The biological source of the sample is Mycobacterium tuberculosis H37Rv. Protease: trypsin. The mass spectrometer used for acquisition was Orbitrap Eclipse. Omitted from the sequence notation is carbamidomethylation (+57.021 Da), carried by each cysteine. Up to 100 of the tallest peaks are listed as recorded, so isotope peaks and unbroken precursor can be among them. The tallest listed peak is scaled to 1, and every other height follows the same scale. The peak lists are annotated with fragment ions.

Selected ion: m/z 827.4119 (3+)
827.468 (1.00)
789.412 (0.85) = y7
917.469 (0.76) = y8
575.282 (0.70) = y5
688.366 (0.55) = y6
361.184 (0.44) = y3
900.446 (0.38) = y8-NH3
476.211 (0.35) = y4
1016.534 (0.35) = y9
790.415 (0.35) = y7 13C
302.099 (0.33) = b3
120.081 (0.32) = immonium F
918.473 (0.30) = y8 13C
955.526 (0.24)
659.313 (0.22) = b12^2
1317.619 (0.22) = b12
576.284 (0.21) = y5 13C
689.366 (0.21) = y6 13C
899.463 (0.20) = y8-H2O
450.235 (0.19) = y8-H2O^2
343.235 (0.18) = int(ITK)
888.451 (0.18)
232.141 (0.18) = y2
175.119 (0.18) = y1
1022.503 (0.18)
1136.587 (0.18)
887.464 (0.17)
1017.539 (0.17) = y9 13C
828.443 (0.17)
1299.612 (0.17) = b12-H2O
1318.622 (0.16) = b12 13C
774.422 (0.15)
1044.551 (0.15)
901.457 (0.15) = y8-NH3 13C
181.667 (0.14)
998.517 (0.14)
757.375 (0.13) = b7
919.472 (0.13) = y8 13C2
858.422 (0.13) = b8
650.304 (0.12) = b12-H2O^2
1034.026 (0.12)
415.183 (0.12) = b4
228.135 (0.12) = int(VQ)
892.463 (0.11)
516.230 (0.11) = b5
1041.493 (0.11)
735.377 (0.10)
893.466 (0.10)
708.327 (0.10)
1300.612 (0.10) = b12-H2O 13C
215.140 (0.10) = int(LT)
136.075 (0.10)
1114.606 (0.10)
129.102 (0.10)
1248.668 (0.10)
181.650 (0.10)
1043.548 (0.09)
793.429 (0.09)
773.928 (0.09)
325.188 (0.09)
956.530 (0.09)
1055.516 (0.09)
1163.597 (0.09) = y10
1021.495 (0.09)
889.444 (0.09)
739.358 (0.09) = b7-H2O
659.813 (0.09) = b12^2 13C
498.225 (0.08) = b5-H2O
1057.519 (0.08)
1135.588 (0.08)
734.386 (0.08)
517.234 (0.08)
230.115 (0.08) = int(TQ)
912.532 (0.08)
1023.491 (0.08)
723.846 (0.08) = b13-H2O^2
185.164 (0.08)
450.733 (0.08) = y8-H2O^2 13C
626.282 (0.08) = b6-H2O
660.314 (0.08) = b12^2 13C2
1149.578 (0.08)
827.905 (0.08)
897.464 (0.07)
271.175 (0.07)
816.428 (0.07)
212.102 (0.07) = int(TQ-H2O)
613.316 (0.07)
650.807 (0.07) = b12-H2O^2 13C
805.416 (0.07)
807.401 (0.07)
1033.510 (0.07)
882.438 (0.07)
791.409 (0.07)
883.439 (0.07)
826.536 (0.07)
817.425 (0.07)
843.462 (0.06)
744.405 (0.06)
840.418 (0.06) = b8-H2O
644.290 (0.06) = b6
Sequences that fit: {"DGELTQITKDDTFVQTLVDEGR": 0.99}
Calculated mass: 2479.2078 Da
Error: +2.4 ppm
Bonds covered: 16 of 21
Organism: Mycobacterium tuberculosis
Observed mass: 2479.214 Da